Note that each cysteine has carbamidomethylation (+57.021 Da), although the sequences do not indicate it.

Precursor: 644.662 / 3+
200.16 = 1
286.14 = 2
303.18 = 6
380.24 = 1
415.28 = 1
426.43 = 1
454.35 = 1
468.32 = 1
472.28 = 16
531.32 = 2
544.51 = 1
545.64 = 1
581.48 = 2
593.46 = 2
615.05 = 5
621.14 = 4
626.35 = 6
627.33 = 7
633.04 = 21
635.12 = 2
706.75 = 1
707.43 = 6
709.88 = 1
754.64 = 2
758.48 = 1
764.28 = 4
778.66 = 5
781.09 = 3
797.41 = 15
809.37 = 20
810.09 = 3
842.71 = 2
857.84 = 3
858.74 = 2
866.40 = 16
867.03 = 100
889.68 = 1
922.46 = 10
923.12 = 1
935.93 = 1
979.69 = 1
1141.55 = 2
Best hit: AQDGFLDQDK[Label:13C(6)15N(2)]YDIIFK[Label:13C(6)15N(2)]
Estimated confidence: 0.99
Elemental formula: C76[13C]12H130N16[15N]4O28 | Intensity explained: 59% | Protein's organism: Staphylococcus aureus | Observed mass: 1930.964 Da | Stretches of unproven order: L6-D7, Q8-K16
Ions assigned: y11+++ or y7++ = 472.28 | y9++ = 593.46 | y15+++ = 621.14 | y5-NH3 = 626.35 | y11++ = 707.43 | y12++ = 781.09 | y13++ = 809.37 | y14-H2O++ = 857.84 | y14++ = 867.03 | y15-NH3++ or y15-H2O++ = 922.46

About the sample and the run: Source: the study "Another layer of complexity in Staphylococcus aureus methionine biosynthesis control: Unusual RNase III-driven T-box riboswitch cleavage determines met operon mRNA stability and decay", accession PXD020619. The sample was obtained from Staphylococcus aureus subsp. aureus str. Newman. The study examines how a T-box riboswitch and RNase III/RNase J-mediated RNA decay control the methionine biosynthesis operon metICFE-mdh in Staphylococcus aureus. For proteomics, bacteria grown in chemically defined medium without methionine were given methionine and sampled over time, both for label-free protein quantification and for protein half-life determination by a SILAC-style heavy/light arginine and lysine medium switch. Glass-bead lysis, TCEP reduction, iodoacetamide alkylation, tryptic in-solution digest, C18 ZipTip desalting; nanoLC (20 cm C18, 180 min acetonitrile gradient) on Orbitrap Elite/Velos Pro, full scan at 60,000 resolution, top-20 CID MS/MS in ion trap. Recorded for this sample: strain: Newman; material: cells; medium: chemically defined medium without methionine; treatment: methionine addition after methionine deprivation; dose: 10 mM methionine. Digestion of the proteins employed trypsin. Low-resolution MS/MS; allow 0.5 m/z on fragment masses.